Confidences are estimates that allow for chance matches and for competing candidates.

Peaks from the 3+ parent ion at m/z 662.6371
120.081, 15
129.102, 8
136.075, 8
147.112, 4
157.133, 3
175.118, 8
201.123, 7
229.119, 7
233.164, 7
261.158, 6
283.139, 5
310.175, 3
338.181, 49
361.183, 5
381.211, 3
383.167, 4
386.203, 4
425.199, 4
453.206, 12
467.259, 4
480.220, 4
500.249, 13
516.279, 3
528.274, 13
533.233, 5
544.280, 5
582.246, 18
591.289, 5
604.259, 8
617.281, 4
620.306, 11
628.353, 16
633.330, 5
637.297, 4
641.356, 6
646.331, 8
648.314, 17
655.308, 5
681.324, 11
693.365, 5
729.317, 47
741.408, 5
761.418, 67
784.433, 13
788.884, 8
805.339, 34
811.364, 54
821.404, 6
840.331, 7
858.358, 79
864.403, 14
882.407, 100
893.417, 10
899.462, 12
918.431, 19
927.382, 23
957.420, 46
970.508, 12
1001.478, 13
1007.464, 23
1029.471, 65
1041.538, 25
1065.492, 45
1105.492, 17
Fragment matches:
ion	m/z
y1 +R	175.118
y2 +Y	338.181
y3 +D	453.206
y4 +E	582.246
y5 +F	729.317
y6 +E	858.358
y7 +V	957.420
b4	383.167
b5 +P	480.220
b7 +PA	648.314
b8 +Y	811.364
b9 +A	882.407
b10 +F	1029.471
b9-H2O	864.403
a10	1001.478
int(VE-CO)	201.123
int(VE)	229.119
int(PPAYA)	500.249
immonium F	120.081
immonium Y	136.075
Match: TGSHPPAYAFVEFEDYR, probability 0.99
Modifications: none | Molecular formula: C92H124N22O28 | Mass error: -3.1 ppm | Intensity explained: 54% | Bond coverage: 12 of 16 | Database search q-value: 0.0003 | Order not fixed by the main ion series: T1-H4, P6-A7
Likely interfering peptide: LFFLSNAGDGER/2 at m/z 663.33, with b2 261.158, y3 361.183, y5 533.233, y8 805.339, y10 1065.492

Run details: Sample: Polytomella sp. SAG 198.80. Cleavage enzyme: trypsin. MS/MS acquired on Q Exactive HF.